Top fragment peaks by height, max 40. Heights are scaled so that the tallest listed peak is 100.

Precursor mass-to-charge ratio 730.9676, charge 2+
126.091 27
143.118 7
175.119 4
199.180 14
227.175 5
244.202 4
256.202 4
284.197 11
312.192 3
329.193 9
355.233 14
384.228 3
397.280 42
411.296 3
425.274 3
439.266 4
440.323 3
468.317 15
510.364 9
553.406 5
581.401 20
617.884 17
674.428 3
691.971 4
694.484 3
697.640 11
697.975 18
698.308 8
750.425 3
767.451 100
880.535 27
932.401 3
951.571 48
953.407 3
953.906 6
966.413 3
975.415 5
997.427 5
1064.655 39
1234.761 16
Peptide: IIK(ac)LAIPVNKPGR
Certainty: 0.90
Alternatives: none
Formula: C68H121N19O16 | Calculated monoisotopic mass: 1459.9239 Da | Mass error: -2.2 ppm | Share of listed intensity explained: 84% | Backbone bonds with an ion: 8 of 12 | Measured neutral mass: 1459.921 Da
Fragment assignments: 767.451 y7, 951.571 y9, 397.280 b3, 1064.655 y10, 126.091 K(ac)-NH3 immonium, 880.535 y8, 581.401 b5, 617.884 y11²⁺, 1234.761 y11, 468.317 internal-IK(ac)LA, 355.233 internal-K(ac)LA, 199.180 a2, 284.197 internal-IK(ac), 510.364 b4, 329.193 y3, 143.118 K(ac) immonium, 227.175 b2, 553.406 a5, 439.266 internal-PVNK, 256.202 internal-IK(ac)-CO, 175.119 y1, 750.425 y7-NH3, 384.228 y7²⁺, 674.428 y12²⁺, 694.484 b6

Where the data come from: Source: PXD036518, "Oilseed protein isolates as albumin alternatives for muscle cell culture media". Recorded for this sample: organism: Glycine max; material: soybean protein isolate; extract: alkaline extraction, acid precipitation, soluble at pH 7.2, ultrafiltration 3 kDa. Digestion protease: trypsin. MS instrument: Orbitrap Exploris 480 | fragmentation: HCD.